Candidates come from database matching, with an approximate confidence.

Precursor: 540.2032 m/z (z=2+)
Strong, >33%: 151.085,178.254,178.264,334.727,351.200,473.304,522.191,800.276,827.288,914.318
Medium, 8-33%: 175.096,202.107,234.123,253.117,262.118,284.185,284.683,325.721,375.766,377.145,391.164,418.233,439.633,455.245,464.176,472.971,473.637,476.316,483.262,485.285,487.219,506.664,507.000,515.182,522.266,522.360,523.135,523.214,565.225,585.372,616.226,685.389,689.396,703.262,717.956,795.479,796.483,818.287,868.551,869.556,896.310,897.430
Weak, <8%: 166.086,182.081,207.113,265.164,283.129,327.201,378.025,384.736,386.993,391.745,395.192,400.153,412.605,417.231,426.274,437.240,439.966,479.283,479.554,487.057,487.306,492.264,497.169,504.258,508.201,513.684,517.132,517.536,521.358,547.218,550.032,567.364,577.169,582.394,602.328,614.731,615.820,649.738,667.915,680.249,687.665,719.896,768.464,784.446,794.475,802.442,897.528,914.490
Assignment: NFDSTDM(+15.99)SF (very high, 99%)
Modifications: oxidation on M7 | Monoisotopic mass: 1078.3913 Da | Intensity explained: 23% | Backbone bonds with an ion: 7 of 8 | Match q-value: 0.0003 | Protein's organism: Homo sapiens | Observed mass: 1078.392 Da
Explained peaks:
ion	m/z
y7-H2O	800.276
b8	914.318
b7	827.288
b2	262.118
y4	515.182
a2	234.123
y2	253.117
y7	818.287
b3	377.145
b8-H2O	896.310
y5	616.226
y6	703.262
b4	464.176
b5	565.225
parent-CH4SO(2+)	508.201
y1	166.086
y4-H2O	497.169
b6	680.249
b5-H2O	547.218
y3	400.153

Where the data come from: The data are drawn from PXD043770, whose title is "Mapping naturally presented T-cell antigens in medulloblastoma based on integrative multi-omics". The sample was taken from Homo sapiens. Sample details: material: brain tumor tissue; clinical group: medulloblastoma; extract: HLA class I immunoprecipitation (W6/32). The samples were not digested with a protease. Instrument and fragmentation method: Orbitrap Fusion Lumos, CID.